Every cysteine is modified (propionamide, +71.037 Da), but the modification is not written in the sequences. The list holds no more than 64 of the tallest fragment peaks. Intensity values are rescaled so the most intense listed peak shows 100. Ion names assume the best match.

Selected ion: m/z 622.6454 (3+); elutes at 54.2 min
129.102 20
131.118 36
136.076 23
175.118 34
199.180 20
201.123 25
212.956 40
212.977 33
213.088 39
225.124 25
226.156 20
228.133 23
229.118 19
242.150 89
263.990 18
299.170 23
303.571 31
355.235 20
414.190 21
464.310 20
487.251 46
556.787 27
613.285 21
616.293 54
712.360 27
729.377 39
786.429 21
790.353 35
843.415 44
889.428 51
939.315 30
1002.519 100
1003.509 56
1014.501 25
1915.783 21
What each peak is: y6 616.29; y5 487.25; y8 843.42; y7 729.38; b7 712.36; y2-NH3 201.12; b2 228.13; b3 299.17; y1-H2O 129.10
First choice: VQANLDAPDVNIEGPDAK 90%
Elemental formula: C79H128N22O30; Calculated mass: 1864.9167 Da; Precursor mass error: -1.2 ppm; Explained intensity: 26%; Cleavages seen: 7 of 17; Neutral mass: 1864.914 Da

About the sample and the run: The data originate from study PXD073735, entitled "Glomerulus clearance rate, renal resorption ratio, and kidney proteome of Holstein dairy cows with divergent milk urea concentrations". The origin of the sample is Bos taurus. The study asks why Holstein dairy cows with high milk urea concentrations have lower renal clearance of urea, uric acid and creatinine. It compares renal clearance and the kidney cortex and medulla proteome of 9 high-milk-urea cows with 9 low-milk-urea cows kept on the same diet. Enzyme: trypsin. Instrument of acquisition: Q Exactive HF.